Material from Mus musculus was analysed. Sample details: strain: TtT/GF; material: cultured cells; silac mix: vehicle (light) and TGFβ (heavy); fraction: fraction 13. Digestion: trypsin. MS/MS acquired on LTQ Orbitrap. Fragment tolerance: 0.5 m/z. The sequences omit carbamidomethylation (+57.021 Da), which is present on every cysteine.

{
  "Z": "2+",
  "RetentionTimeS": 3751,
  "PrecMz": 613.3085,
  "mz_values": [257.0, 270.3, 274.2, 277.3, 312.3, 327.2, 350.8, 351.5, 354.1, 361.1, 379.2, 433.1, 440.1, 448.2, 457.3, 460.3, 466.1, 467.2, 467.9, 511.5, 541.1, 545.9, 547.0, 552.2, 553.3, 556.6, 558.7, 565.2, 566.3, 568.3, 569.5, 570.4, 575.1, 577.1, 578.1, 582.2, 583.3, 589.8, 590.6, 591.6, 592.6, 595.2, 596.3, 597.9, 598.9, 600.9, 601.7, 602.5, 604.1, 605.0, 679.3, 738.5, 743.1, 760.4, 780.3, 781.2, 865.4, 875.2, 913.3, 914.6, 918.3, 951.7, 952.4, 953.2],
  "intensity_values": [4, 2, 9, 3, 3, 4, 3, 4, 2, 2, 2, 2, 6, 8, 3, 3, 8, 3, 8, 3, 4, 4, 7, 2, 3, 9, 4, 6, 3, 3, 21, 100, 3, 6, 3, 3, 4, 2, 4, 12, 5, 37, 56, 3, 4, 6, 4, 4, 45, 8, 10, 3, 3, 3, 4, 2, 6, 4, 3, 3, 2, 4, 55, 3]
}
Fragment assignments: 466.1: y4, 565.2: y5, 679.3: y6, 865.4: y7, 952.4: y8, 556.6: y9++, 274.2: b2, 361.1: b3, 760.4: b6, 875.2: b7, 448.2: y4-H2O, 604.1: parent-H2O++, 467.2: y4 13C, 566.3: y5 13C, 953.2: y8 13C
Sequence: ICSWNVDGLR[Label:13C(6)] (prob. 99%)
PTMs: a heavy SILAC label on R10; Molecular formula: C46[13C]6H82N16O16S; Explained intensity: 31%; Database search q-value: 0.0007; Taxon: Mus musculus; Precursor neutral mass: 1224.602 Da